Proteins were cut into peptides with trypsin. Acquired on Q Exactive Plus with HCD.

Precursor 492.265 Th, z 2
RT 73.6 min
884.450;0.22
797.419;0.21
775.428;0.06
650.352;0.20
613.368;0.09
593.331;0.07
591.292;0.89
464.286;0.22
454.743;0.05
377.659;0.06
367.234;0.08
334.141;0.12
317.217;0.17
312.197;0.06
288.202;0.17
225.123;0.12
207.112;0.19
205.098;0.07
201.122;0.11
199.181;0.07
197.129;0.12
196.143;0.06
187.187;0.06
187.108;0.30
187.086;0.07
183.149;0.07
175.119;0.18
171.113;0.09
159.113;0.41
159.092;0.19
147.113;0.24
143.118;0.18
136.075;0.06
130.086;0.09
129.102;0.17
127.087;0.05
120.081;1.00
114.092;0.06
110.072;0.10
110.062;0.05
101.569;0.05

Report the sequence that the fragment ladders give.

Taking the precursor at m/z 492.265 with its charge of 2+, we get a neutral mass of 982.515 Da.

The y ions, taken from the C-terminus, build up from water plus a proton (19.018):
y1 147.113: +128.095 = K
y3 317.217: +170.104 = a mass that would fit A + V, or G + L/I
y4 464.286: +147.069 = F
y5 593.331: +129.045 = E
y6 650.352: +57.021 = G
y7 797.419: +147.067 = F
y8 884.450: +87.031 = S
Last y -> MH+ (whole peptide): 99.07 = V

Reading, N- to C-terminus: VSFGEF<gap 170.104>K (unresolved stretches are given as masses).

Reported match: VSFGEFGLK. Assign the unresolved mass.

GL accounts for the 170.104 gap (calc. 170.106).
The whole peptide comes to 982.512 Da, against 982.515 measured.

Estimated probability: 0.99
Fragment assignments: 120.081: immonium F; 129.102: y1-H2O; 130.086: y1-NH3; 143.118: internal GL-CO; 147.113: y1; 159.113: a2; 171.113: internal GL; 187.108: b2; 205.098: internal FG; 317.217: y3; 334.141: internal FGE; 464.286: y4; 593.331: y5; 650.352: y6; 797.419: y7; 884.450: y8